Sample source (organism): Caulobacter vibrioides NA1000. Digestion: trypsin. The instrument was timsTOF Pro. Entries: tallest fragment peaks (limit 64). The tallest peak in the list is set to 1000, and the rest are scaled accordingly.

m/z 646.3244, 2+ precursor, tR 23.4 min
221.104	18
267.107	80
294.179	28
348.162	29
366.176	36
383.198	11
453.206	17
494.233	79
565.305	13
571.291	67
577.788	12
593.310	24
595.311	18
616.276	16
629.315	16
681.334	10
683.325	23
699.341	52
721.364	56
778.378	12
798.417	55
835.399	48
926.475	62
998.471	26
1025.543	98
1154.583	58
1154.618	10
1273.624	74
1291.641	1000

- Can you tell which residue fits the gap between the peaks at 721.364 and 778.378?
  gap=57.014; residue=glycine (G); residue mass=57.021

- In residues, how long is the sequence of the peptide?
  A total of 11 residues.

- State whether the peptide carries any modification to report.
  Nope.

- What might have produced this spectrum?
  HEVQVQGGYFK (confidence 99%)

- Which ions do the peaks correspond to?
  267.107: b2, 294.179: y2, 348.162: b3-H2O, 366.176: b3, 494.233: b4, 565.305: a5, 571.291: y5, 577.788: y10 2+, 593.310: b5, 699.341: y6, 721.364: b6, 778.378: b7, 798.417: y7, 835.399: b8, 926.475: y8, 998.471: b9, 1025.543: y9, 1154.583: y10, 1291.641: prec